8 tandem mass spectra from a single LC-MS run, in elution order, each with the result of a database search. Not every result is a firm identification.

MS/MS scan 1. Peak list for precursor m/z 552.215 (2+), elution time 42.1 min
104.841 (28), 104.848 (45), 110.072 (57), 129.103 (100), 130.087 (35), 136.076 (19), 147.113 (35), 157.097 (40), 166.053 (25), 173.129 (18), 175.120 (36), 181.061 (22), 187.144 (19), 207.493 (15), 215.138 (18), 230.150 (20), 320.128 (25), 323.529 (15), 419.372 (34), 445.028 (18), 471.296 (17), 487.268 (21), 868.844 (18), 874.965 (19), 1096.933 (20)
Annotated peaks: no assignments
Call: none found

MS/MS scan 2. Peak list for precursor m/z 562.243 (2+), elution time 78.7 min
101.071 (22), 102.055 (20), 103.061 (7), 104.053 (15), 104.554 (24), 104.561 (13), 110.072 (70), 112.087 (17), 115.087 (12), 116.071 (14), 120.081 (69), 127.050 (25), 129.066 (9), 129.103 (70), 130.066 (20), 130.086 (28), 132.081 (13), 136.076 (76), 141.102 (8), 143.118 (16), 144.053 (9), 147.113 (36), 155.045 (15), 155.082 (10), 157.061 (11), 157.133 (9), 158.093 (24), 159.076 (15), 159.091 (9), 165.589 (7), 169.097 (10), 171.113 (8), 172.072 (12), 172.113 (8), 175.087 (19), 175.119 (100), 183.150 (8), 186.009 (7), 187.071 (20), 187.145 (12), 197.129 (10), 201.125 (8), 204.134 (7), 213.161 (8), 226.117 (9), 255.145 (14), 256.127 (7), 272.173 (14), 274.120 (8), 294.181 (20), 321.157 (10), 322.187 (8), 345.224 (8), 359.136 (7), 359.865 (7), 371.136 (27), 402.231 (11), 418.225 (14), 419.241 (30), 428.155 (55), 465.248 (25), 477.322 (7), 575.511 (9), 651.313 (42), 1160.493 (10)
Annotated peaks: no assignments
Call: no reliable match

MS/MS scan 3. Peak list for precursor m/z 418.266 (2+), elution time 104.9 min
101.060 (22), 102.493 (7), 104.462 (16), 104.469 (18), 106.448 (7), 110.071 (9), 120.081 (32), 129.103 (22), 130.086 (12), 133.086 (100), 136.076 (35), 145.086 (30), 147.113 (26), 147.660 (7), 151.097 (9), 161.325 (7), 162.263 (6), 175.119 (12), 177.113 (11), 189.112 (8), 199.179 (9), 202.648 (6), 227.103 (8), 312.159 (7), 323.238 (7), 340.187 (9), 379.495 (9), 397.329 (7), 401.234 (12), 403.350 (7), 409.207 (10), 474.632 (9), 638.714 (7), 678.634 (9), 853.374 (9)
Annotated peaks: no assignments
Call: no reliable match

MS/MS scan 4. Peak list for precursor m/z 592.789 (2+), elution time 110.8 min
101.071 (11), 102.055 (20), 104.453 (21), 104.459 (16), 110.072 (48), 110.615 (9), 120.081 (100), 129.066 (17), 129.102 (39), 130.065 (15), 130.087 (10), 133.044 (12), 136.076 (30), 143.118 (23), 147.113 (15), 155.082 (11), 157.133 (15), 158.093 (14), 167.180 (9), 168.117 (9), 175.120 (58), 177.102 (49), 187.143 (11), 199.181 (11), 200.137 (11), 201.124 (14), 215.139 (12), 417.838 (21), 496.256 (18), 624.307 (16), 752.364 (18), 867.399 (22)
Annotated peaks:
- y1 +R, 175.12
- y4 +GYT, 496.26
- y5 +Q, 624.31
- y6 +Q, 752.36
- y7 +D, 867.40
- y1-NH3, 158.09
- a2, 177.10
- imm. Q, 101.07
- imm. F, 120.08
- imm. Y, 136.08
Call: GFLDQQGYTR (90%)

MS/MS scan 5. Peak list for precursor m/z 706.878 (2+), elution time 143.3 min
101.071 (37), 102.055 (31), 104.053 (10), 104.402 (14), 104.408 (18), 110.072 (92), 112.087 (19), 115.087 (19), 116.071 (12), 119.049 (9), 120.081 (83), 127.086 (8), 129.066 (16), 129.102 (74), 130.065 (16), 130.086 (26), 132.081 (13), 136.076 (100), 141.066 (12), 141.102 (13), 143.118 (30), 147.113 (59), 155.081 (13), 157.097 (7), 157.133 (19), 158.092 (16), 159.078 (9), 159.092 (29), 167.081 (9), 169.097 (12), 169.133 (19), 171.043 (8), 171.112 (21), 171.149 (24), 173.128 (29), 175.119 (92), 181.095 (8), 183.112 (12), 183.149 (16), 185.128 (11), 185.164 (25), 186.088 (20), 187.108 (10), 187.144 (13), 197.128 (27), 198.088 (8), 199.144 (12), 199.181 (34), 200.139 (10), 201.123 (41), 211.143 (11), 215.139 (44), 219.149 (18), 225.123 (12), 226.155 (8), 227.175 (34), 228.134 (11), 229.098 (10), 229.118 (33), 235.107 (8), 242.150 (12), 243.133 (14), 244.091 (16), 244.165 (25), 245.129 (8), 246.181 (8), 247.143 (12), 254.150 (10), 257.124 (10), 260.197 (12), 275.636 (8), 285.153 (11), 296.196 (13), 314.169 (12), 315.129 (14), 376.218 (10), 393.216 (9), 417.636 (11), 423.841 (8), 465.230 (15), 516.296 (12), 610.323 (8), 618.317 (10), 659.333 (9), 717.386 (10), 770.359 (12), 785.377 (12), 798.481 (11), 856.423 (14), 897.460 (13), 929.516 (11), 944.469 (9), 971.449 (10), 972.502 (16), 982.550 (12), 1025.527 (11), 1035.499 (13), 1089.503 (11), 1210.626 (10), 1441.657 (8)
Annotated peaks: no assignments
Call: no confident match

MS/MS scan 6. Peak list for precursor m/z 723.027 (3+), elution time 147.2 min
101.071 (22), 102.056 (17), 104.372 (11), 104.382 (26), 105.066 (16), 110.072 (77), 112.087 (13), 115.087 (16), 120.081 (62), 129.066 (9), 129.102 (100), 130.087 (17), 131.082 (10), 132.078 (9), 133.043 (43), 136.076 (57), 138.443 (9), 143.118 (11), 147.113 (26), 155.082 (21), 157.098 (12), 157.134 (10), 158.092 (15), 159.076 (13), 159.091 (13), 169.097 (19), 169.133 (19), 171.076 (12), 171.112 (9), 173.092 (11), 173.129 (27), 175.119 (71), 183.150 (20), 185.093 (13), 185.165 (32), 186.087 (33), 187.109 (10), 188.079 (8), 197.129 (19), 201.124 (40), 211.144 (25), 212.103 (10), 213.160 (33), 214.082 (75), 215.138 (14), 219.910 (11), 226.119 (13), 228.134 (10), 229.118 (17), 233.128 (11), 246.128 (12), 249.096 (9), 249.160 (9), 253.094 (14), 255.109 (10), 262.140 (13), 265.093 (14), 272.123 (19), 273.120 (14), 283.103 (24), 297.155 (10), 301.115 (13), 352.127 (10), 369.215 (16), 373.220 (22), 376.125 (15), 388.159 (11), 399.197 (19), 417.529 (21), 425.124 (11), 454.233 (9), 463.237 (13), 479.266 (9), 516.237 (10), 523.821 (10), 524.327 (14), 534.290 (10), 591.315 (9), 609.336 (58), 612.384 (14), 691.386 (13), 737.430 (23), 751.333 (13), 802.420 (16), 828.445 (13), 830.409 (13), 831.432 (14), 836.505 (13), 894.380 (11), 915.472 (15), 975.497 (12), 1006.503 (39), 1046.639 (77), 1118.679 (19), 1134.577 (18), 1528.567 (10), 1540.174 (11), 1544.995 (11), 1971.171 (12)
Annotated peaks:
- y1 +R, 175.12
- b2 +TV, 201.12
- b10, 1006.50
- b12 +GA, 1134.58
- y1-NH3, 158.09
- a2, 173.13
- imm. R-NH3, 112.09
- imm. F, 120.08
- imm. C(cam), 133.04
Call: TVAFIGVGNM[Oxidation]GAPM[Oxidation]ARC[Carbamidomethyl]ARR (25%)

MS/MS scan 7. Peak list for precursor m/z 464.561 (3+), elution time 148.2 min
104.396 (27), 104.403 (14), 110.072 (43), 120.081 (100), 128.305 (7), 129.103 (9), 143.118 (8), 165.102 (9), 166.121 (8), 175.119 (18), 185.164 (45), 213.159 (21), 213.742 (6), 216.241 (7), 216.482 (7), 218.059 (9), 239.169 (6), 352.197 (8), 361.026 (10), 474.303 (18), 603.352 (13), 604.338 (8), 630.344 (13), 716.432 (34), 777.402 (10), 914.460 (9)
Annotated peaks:
- y1 +R, 175.12
- y5, 630.34
- y6 +F, 777.40
- y7 +H, 914.46
- y3-NH3, 352.20
- C[Carbamidomethyl]G internal, 218.06
- imm. H, 110.07
- imm. F, 120.08
Call: FC[Carbamidomethyl]GIHFFNPPR (85%)

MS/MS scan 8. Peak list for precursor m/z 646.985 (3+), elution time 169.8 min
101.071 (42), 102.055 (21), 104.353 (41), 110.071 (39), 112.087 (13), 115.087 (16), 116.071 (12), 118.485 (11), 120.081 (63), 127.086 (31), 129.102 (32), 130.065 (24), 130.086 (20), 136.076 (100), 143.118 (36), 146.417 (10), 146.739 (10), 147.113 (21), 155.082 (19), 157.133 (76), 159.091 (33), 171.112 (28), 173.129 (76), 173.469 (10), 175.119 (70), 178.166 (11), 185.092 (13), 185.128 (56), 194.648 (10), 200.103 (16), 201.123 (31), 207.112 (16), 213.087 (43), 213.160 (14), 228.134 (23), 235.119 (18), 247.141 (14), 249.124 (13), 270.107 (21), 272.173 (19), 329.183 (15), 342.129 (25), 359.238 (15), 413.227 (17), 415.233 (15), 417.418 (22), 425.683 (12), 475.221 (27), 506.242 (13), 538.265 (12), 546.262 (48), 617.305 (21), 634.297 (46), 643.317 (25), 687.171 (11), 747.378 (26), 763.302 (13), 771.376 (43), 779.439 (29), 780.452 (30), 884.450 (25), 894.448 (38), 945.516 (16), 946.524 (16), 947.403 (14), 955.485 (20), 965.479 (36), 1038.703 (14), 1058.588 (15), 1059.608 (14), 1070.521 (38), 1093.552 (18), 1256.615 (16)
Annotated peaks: no assignments
Call: none found

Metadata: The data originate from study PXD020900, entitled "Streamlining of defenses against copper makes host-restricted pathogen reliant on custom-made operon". The origin of the sample is Bordetella bronchiseptica. Sample details: material: cells; medium: Stainer-Scholte medium. The enzyme used for digestion was trypsin. The spectra were recorded on Q Exactive.